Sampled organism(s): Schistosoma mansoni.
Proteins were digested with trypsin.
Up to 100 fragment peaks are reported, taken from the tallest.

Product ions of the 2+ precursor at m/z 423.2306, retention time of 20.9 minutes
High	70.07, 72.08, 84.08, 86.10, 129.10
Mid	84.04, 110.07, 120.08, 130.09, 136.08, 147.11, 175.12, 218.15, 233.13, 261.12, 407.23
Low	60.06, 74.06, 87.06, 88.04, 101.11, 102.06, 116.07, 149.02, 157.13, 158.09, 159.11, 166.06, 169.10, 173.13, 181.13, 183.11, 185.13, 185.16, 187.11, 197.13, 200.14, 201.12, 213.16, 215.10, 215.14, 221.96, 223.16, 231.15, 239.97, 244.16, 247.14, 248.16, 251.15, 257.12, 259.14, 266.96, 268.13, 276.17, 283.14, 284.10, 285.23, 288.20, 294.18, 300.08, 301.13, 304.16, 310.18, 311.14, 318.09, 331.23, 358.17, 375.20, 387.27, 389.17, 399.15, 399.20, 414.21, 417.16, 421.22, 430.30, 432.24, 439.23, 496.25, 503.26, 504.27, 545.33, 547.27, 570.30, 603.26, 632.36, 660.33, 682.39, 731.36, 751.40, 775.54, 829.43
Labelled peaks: y1 +K (147.11), y2 +T (248.16), y4 +PS (432.24), y5 +L (545.33), y6 +H (682.39), b2 +YH (301.13), b3 +L (414.21), y1-H2O (129.10), y1-NH3 (130.09), imm(P) (70.07), imm(T) (74.06), imm(K-NH3) (84.08), imm(L/I) (86.10), imm(K) (101.11), imm(H) (110.07), imm(Y) (136.08)
Suggested sequence: YHLPSTK - 98%
Mods: none
Calculated mass: 844.4443 Da
Precursor error: +2.8 ppm
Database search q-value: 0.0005
Measured neutral mass: 844.447 Da
Residues whose order the peaks leave open: P4-S5